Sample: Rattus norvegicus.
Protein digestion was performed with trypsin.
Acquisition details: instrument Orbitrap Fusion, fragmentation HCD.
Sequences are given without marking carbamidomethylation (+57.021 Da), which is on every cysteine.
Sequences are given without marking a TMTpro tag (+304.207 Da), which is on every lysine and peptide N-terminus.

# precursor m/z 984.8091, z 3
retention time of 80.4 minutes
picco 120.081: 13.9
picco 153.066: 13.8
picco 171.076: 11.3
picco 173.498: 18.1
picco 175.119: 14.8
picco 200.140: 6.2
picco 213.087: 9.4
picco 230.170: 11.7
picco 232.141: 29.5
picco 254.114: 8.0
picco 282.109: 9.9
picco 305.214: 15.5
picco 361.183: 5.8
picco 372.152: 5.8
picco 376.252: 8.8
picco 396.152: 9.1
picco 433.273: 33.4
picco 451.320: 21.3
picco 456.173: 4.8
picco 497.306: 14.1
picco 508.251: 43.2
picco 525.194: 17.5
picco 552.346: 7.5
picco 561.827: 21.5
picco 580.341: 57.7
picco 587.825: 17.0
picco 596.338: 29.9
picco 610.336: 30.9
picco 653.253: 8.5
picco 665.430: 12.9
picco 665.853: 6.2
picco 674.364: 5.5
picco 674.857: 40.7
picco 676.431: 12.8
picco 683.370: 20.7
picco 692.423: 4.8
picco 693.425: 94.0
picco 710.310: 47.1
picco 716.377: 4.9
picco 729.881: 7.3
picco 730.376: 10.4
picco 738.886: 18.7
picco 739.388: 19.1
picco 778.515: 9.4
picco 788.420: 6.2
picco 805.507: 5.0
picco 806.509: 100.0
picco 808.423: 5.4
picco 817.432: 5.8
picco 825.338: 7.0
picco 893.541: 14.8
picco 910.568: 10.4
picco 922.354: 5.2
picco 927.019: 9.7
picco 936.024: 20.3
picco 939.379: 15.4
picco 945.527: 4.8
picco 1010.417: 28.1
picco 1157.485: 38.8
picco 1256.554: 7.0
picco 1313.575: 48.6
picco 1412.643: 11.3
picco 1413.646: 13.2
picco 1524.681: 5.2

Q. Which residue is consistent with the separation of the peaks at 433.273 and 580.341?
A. Gap of 147.068 observed, consistent with residue mass 147.068 for phenylalanine (F).

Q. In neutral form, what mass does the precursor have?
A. 2951.405 Da, i.e. (m/z − 1.00728) × 3.

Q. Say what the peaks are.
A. {"120.081": "imm. F", "175.119": "y1", "232.141": "y2", "305.214": "intact tag", "361.183": "y3", "372.152": "int NEQ", "433.273": "b1", "508.251": "y4", "552.346": "a2", "580.341": "b2", "665.430": "a3", "693.425": "b3", "710.310": "y6", "778.515": "a4", "806.509": "b4", "825.338": "y7", "893.541": "b5", "922.354": "y8-NH3", "939.379": "y8", "1010.417": "y9", "1157.485": "y10", "1256.554": "y11", "1313.575": "y12", "1412.643": "y13", "1413.646": "y13 isotope"}

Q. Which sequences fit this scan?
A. QFLISM[Oxidation]ENEQVGVFANDSDFEGR, probability 99%

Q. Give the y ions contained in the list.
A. y1, y2, y3, y4, y6, y7, y8, y9, y10, y11, y12 and y13.

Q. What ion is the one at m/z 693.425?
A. The ion observed at m/z 693.425 is b3. It represents the first 3 residues (QFL), charge 1+.

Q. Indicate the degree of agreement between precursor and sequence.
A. The computed m/z is 984.8050; the error is therefore +4.2 ppm.

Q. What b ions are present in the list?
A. b1, b2, b3, b4 and b5.